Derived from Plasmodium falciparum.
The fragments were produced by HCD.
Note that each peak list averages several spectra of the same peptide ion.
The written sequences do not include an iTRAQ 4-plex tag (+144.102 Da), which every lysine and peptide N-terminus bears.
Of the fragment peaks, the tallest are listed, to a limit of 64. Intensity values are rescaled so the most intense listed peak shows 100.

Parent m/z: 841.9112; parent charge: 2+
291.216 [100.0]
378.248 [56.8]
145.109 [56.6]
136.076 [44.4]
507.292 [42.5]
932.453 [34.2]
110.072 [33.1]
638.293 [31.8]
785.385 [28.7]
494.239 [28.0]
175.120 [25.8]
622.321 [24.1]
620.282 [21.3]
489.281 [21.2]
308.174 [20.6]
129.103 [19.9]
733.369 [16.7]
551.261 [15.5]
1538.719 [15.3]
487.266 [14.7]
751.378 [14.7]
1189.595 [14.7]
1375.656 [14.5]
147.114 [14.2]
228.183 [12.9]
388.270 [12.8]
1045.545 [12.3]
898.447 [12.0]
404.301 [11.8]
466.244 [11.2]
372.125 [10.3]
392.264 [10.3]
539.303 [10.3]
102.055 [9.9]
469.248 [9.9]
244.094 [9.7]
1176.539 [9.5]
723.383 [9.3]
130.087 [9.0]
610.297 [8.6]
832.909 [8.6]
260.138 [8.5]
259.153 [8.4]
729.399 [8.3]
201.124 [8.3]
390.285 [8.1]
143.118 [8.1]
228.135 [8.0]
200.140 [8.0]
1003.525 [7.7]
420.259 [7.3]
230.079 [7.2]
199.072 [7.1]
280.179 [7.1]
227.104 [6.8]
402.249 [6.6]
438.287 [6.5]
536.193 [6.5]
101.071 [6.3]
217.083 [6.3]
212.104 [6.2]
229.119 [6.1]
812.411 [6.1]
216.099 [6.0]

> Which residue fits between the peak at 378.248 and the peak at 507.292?
The difference is 129.044, which corresponds to glutamate (E), residue mass 129.043.

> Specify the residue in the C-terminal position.
It is lysine (K).

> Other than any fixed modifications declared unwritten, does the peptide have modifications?
No modifications to list.

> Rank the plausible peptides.
YGEGSIFYDESK
Estimated probability: 99%

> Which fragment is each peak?
- y1, 291.216
- y2, 378.248
- y3, 507.292
- y4, 622.321
- y5, 785.385
- y6, 932.453
- y7, 1045.545
- y9, 1189.595
- y11, 1375.656
- b1, 308.174
- b3, 494.239
- b4, 551.261
- b5, 638.293
- b6, 751.378
- b7, 898.447
- b9, 1176.539
- y3-H2O, 489.281
- b5-H2O, 620.282
- b6-H2O, 733.369
- a1, 280.179
- a3, 466.244
- a5, 610.297
- a6, 723.383
- parent-H2O++, 832.909
- int. ES-H2O, 199.072
- int. SI, 201.124
- int. ES, 217.083
- int. GEG, 244.094
- immonium E, 102.055
- immonium Y, 136.076
- tag ion, 145.109

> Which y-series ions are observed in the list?
y1, y2, y3, y4, y5, y6, y7, y9 and y11.

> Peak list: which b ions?
b1, b3, b4, b5, b6, b7 and b9.